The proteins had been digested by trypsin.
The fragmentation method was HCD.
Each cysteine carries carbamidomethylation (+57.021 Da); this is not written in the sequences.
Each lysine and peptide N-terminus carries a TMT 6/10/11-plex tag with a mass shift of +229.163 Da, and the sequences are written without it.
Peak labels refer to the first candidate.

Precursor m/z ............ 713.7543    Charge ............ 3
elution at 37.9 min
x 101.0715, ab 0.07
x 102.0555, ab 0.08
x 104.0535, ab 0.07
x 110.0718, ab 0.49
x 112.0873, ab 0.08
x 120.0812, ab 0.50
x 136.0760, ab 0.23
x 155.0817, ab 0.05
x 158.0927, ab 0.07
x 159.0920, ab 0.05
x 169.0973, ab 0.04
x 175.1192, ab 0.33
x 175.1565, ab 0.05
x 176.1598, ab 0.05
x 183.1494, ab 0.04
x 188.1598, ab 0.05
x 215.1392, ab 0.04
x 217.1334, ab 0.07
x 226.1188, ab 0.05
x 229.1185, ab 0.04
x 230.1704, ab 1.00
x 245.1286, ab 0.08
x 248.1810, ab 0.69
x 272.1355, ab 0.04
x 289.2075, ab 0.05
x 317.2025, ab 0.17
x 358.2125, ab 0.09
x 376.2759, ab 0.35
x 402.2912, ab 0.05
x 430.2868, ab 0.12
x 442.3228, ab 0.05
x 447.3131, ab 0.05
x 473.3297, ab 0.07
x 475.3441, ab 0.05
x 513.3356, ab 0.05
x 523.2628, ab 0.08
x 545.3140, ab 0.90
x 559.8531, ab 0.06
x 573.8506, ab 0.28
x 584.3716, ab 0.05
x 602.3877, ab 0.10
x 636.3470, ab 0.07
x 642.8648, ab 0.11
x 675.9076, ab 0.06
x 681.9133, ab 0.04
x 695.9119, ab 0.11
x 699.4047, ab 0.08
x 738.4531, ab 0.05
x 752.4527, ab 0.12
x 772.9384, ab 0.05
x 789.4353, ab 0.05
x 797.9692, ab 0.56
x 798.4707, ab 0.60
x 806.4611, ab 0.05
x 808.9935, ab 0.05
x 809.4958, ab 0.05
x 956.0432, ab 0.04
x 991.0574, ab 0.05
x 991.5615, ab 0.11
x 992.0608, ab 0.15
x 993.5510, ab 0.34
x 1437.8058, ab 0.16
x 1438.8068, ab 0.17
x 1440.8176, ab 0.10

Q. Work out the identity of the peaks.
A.
y1 +R: 175.1192
y4 +FSN: 523.2628
y5 +I: 636.3470
y8 +PFI: 993.5510
y9(2+) +K: 675.9076
y11(2+) +PF: 797.9692
b1 +S: 317.2025
b2 +L: 430.2868
b3 +D: 545.3140
b5 +PF: 789.4353
b6(2+) +K: 573.8506
b8(2+) +PF: 695.9119
b9(2+) +I: 752.4527
b10(2+) +I: 808.9935
y1-17: 158.0927
y2-17: 272.1355
a1: 289.2075
a2: 402.2912
int. PFI: 358.2125
int. PFK: 602.3877
imm(R-17): 112.0873
imm(F): 120.0812
tag ion: 230.1704
y11(2+) M+1: 798.4707
b10(2+) M+1: 809.4958

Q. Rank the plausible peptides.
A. SLDPFKPFIIFSNR
Probability correct: 0.99

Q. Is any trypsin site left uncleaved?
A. None.

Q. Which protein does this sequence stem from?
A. Prolow-density lipoprotein receptor-related protein 1 (LRP1, Q07954), residues 1263 to 1276.

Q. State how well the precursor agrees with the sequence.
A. Error in ppm: +5.5 (calculated m/z 713.7504).

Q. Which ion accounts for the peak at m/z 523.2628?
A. m/z 523.2628 is assigned as y4, that is, the last 4 residues (FSNR), charge 1+.